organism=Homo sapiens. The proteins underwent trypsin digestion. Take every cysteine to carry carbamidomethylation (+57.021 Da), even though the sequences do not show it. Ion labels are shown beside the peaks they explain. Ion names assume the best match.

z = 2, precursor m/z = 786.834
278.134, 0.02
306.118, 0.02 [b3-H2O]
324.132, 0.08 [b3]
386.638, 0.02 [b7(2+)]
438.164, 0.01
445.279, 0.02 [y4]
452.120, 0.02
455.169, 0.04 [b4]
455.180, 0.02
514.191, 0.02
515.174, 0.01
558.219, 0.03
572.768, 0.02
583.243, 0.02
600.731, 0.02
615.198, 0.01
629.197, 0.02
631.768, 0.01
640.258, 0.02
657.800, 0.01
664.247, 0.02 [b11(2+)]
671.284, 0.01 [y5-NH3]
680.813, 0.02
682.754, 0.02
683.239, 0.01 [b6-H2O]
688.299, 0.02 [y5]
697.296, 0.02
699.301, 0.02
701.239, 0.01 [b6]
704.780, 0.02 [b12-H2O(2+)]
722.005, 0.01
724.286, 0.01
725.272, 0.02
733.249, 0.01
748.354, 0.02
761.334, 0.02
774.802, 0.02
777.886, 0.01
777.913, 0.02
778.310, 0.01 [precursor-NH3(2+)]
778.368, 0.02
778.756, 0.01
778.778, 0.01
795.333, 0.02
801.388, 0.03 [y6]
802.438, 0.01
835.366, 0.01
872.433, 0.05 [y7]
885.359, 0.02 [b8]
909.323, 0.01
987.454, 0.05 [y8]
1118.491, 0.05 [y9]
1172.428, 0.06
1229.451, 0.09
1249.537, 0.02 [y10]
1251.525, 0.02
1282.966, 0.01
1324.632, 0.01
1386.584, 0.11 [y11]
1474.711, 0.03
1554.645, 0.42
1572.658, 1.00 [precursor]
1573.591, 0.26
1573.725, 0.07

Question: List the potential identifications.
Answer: {"EGHMMDALY(+79.97)AQVK": "firm, 99%"}

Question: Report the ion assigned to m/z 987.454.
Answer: m/z 987.454 = y8; the last 8 residues (DALYAQVK), charge 1+.